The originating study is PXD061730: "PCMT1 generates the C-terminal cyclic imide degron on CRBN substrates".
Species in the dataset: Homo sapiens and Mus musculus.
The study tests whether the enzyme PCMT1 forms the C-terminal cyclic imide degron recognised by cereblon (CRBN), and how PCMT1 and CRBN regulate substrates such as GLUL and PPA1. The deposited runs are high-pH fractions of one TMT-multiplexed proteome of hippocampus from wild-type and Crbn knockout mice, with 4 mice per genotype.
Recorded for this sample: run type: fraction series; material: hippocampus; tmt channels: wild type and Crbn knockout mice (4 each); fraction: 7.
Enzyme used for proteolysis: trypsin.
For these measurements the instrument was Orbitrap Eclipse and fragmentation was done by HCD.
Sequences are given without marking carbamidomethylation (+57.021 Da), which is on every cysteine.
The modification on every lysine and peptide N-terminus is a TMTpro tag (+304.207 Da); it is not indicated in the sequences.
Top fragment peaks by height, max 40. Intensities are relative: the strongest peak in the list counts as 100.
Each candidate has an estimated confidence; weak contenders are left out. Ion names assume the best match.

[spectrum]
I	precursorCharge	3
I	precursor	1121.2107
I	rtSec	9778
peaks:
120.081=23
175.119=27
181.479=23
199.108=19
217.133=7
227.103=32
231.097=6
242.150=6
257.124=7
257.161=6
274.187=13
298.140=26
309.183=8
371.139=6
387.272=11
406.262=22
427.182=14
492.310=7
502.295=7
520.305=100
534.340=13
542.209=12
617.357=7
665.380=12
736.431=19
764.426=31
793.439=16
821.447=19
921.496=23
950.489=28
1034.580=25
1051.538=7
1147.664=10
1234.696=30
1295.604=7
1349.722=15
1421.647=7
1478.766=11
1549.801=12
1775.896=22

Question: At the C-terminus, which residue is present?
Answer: Arginine (R)

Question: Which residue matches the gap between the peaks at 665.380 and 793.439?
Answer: Observed 128.059, residue mass 128.059, matched to glutamine (Q).

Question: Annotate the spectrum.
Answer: y1 at 175.12, y2 at 274.19, y3 at 387.27, y4 at 534.34, y5 at 665.38, y6 at 793.44, y7 at 921.50, y8 at 1034.58, y9 at 1147.66, y10 at 1234.70, y11 at 1349.72, y12 at 1478.77, y13 at 1549.80, y15 at 1775.90, b1 at 406.26, b2 at 520.31, b3 at 617.36, b4 at 764.43, b5 at 821.45, b6 at 950.49, b7 at 1051.54, b9 at 1295.60, y2-NH3 at 257.16, b2-H2O at 502.30, a2 at 492.31, a4 at 736.43, int(PE-CO) at 199.11, int(PE) at 227.10, int(ET) at 231.10, int(LQ) at 242.15, int(QQ) at 257.12, int(PEA) at 298.14, int(PEAE) at 427.18, int(PEAED) at 542.21, imm. F at 120.08

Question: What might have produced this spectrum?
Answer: TNPFGETEDGSFPEAEDSLLQQMFIVR - secure

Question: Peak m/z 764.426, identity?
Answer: m/z 764.426, ion b4, the first 4 residues (TNPF), charge 1+.